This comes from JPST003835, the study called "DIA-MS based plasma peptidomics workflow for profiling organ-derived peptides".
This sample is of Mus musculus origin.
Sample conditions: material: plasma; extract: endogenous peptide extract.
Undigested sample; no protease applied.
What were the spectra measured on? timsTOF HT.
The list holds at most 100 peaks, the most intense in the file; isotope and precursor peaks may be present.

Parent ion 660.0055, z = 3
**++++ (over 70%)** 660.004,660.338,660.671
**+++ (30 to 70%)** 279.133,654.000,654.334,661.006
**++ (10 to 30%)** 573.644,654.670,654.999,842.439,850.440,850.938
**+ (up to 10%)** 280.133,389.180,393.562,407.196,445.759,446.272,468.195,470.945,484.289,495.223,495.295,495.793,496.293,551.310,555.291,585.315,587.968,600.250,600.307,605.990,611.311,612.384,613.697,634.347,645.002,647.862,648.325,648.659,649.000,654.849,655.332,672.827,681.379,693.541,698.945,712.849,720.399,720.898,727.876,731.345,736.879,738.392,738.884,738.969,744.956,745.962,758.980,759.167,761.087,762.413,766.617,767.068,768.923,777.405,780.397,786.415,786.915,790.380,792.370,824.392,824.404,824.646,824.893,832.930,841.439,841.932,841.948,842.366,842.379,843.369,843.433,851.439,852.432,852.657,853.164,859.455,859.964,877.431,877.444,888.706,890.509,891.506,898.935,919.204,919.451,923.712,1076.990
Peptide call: EMNKDLEEVKQKVQPY
Confidence in the match: 0.99
Not ruled out: none
Modifications: none
Monoisotopic mass: 1976.9877 Da
Mass error: +3.5 ppm
Matched intensity: 79%
Bond coverage: 10 of 15
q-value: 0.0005
Source protein: Apolipoprotein A-I (Apoa1, Q00623)
Location: 108-123
Species: Mus musculus
Observed mass: 1976.995 Da
Fragment annotation:
m/z 279.133: y2
m/z 407.196: y3
m/z 634.347: y5
m/z 762.413: y6
m/z 890.509: y7
m/z 445.759: y7(2+)
m/z 495.295: y8(2+)
m/z 738.392: y12(2+)
m/z 859.455: y14(2+)
m/z 731.345: b6
m/z 495.223: b8(2+)
m/z 672.827: b11(2+)
m/z 736.879: b12(2+)
m/z 786.415: b13(2+)
m/z 850.440: b14(2+)
m/z 389.180: y3-H2O
m/z 551.310: y9-NH3(2+)
m/z 600.250: b5-H2O
m/z 842.366: b7-H2O
m/z 727.876: b12-H2O(2+)
m/z 777.405: b13-H2O(2+)
m/z 841.439: b14-H2O(2+)
m/z 841.932: b14-NH3(2+)
m/z 654.000: precursor-H2O(3+)
m/z 654.334: precursor-NH3(3+)
m/z 660.004: precursor(3+)
m/z 484.289: int QKVQ
m/z 280.133: y2 isotope
m/z 495.793: y8(2+) isotope
m/z 496.293: y8(2+) 2nd isotope
m/z 654.670: precursor-NH3(3+) isotope
m/z 654.999: precursor-NH3(3+) 2nd isotope
m/z 655.332: precursor-NH3(3+) 3rd isotope
m/z 660.338: precursor(3+) isotope
m/z 660.671: precursor(3+) 2nd isotope
m/z 661.006: precursor(3+) 3rd isotope
m/z 786.915: b13(2+) isotope
m/z 841.948: b14-H2O(2+) isotope
m/z 843.369: b7-H2O isotope
m/z 850.938: b14(2+) isotope
m/z 851.439: b14(2+) 2nd isotope
m/z 859.964: y14(2+) isotope
m/z 891.506: y7 isotope